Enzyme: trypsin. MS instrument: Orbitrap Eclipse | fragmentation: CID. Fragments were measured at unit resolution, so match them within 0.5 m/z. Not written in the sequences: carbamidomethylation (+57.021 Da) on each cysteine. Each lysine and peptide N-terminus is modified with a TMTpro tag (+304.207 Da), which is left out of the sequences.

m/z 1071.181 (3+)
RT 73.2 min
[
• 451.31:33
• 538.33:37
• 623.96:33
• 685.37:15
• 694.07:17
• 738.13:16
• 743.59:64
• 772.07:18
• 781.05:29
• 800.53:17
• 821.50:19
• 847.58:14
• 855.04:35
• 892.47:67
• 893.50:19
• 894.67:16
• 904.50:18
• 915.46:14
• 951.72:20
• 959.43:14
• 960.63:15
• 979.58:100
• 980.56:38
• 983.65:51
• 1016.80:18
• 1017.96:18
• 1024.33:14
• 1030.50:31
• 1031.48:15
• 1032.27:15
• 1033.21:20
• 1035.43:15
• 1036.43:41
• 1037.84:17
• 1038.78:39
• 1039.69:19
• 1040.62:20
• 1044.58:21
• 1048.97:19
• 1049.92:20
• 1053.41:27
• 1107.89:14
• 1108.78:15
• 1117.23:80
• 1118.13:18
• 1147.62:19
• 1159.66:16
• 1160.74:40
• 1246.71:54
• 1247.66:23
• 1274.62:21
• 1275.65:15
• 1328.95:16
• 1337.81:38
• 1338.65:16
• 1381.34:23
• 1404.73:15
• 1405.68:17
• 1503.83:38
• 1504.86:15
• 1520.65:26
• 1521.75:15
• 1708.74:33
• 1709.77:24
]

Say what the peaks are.
y1 (451.31), y2 (538.33), b11(2+) (623.96), y3 (685.37), b13-H2O(2+) (694.07), b14-H2O(2+) (743.59), b15-H2O(2+) (772.07), b15(2+) (781.05), y4 (800.53), b6 (821.50), y12(2+) (855.04), b7 (892.47), b7 isotope (893.50), y5 (915.46), b18-H2O(2+) (960.63), b8 (979.58), b8 isotope (980.56), y15(2+) (983.65), y6 (1030.50), y6 isotope (1031.48), y16(2+) (1033.21), y18(2+) (1117.23), b10 (1147.62), y7 (1159.66), y19(2+) (1160.74), b11 (1246.71), b11 isotope (1247.66), y8 (1274.62), y8 isotope (1275.65), b24(2+) (1337.81), b25(2+) (1381.34), b13 (1404.73), y9 (1405.68), b14 (1503.83), b14 isotope (1504.86), y10 (1520.65), y10 isotope (1521.75), y12 (1708.74), y12 isotope (1709.77)

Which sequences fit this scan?
GISTSAASPAVGTVGMDMDEDDDFSK (99%)

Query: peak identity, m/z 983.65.
That peak, m/z 983.65, is y15(2+): the last 15 residues (GTVGMDMDEDDDFSK), charge 2+.